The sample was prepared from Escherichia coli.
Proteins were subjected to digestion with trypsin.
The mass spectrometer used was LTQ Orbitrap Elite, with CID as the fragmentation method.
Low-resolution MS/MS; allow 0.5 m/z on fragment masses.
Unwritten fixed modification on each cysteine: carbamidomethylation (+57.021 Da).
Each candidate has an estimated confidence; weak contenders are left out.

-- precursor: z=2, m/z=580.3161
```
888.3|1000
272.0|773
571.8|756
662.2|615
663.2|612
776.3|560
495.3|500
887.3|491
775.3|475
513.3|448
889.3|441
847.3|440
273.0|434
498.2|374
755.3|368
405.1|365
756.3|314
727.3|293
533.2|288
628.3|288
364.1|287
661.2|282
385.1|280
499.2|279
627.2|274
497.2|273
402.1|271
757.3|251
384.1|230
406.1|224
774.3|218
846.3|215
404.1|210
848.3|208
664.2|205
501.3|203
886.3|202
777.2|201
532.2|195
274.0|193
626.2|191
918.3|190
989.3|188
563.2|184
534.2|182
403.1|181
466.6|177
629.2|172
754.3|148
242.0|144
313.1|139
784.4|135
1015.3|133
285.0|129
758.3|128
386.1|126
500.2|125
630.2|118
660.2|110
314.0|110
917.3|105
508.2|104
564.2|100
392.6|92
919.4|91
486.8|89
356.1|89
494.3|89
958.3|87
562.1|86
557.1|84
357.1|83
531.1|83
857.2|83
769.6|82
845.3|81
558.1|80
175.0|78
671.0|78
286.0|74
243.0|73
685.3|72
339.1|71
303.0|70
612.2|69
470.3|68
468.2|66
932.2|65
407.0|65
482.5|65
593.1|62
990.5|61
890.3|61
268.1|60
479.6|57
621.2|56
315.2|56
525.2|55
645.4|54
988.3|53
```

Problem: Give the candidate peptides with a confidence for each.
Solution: DRFDLQLPR
Confidence in the match: 98%
Other contenders: none found

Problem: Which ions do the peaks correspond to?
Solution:
175.0 y1
272.0 y2 or b2
385.1 y3
402.1 b3-NH3
513.3 y4
626.2 y5
775.3 b6
888.3 y7 or b7

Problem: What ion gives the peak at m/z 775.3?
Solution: The peak at m/z 775.3 belongs to b6, i.e. the first 6 residues (DRFDLQ), charge 1+.